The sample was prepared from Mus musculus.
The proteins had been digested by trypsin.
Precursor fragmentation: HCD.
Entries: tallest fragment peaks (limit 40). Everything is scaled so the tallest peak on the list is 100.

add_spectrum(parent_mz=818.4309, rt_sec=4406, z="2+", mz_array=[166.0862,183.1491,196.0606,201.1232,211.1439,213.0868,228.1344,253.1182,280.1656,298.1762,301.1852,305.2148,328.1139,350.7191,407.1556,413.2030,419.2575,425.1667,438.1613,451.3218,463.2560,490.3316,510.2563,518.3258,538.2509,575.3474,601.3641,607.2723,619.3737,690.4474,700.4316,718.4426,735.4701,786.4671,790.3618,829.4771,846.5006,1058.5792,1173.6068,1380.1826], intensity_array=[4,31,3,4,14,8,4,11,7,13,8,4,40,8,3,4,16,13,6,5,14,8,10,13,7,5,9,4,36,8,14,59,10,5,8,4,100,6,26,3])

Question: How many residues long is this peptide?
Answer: It contains 12 residues.

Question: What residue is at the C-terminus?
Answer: Phenylalanine (F)

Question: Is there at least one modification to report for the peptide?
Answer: Yes, modified as follows: a TMTpro tag on the N-terminus.

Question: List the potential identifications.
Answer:
1) (+304.21)-NVTVQPDDPISF [confident, 99%]

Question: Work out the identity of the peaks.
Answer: b(5) at 846.5006; b(4) at 718.4426; internal PDD at 328.1139; b(3) at 619.3737; internal PI-CO at 183.1491; b(8) at 1173.6068; b(1) at 419.2575; y(4) at 463.2560; internal PI at 211.1439; b(4)-H2O at 700.4316; b(2) at 518.3258; internal PDDP at 425.1667; internal PIS at 298.1762; y(2) at 253.1182; b(3)-H2O at 601.3641; y(7) at 790.3618; internal PD at 213.0868; a(2) at 490.3316; a(4) at 690.4474; internal PIS-H2O at 280.1656; internal PDDPI at 538.2509; b(7) at 1058.5792; y(1) at 166.0862; internal VT at 201.1232; cleaved tag at 305.2148; internal VQ at 228.1344; internal DPIS at 413.2030; b(5)-NH3 at 829.4771